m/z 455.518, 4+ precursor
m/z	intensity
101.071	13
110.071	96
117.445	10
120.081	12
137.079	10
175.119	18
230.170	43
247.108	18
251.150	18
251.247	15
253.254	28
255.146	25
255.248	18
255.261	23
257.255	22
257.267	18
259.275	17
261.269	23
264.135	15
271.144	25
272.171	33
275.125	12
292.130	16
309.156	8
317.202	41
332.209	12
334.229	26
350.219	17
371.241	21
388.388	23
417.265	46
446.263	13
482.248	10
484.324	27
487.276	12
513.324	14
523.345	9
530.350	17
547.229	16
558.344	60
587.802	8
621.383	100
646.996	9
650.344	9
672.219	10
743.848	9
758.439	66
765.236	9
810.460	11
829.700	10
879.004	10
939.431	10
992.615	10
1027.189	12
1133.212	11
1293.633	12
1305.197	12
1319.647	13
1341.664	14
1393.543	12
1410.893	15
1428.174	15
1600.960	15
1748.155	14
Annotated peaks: 175.119 y1 | 272.171 y2 | 371.241 y3 | 484.324 y4 | 621.383 y5 | 758.439 y6 | 317.202 b1 | 558.344 b3 | 255.146 y2-NH3 | 417.265 a2 | 530.350 a3 | 251.150 int(HL) | 264.135 int(QY-CO) | 275.125 int(HH) | 292.130 int(QY) | 350.219 int(HLV) | 487.276 int(VHHL) | 101.071 Q immonium | 110.071 H immonium | 230.170 intact tag
Peptide: [TMT6plex]-SQLLQYVHHLVPR, probability 99%
Chemical formula: C81[13C]4H136N23[15N]O20
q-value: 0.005
From protein: DNA replication licensing factor MCM4 (MGAL_10B074001, A0A8B6FTE0)
Position in protein: 551-563
Neutral mass: 1818.043 Da
Residues whose order the peaks leave open: Q2-L3, L4-V7

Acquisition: The sample derives from Mytilus galloprovincialis. Digestion protease: trypsin. Acquisition was done on LTQ Orbitrap Elite.